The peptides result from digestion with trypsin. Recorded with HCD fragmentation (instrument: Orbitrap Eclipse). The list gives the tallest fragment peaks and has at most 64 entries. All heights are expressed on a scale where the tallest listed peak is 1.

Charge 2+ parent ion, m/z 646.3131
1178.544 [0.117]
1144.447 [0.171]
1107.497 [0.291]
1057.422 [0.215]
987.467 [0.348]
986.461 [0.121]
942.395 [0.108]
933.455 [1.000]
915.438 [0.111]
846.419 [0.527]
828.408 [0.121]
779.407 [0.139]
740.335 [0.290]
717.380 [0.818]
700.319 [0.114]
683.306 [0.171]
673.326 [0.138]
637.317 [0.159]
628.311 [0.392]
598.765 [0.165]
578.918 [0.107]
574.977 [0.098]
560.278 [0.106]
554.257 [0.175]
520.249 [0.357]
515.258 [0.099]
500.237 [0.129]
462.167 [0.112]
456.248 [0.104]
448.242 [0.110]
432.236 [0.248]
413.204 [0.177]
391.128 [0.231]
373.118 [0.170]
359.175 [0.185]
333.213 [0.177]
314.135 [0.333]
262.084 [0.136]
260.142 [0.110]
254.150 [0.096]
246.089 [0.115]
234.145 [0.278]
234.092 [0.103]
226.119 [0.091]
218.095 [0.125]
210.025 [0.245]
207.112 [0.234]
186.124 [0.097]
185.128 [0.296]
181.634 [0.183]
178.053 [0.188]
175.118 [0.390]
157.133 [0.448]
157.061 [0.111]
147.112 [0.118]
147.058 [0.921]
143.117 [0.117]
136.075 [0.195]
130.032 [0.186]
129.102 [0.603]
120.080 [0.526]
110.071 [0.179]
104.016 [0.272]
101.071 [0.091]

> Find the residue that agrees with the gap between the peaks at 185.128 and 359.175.
The gap amounts to 174.047; the matching residue is cysteine (C) with propionamide at residue mass 174.046.

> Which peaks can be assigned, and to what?
y(9) = 933.455, y(7) = 717.380, y(1)-H2O = 129.102, y(8) = 846.419, a(2) = 157.133, int. PTD = 314.135, b(2) = 185.128, y(10) = 1107.497, y(2) = 234.145, int. C(+71.04)SE = 391.128, b(3) = 359.175, int. PTDV = 413.204, y(3) = 333.213, y(10)^2+ = 554.257, int. C(+71.04)SE-H2O = 373.118, precursor-H2O^2+ = 637.317, int. PTDVS = 500.237, y(8)-H2O = 828.408, y(1) = 147.112, y(11) = 1178.544, int. AC(+71.04)SE = 462.167, y(9)-H2O = 915.438, y(4) = 448.242

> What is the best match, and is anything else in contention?
1. LAC(+71.04)SEAPTDVSK: probable

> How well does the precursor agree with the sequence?
Theoretical m/z 646.3136; mass error -0.7 ppm.

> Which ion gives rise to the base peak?
The peak at m/z 933.455 belongs to y(9), i.e. the last 9 residues (SEAPTDVSK), charge 1+.

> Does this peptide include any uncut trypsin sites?
None.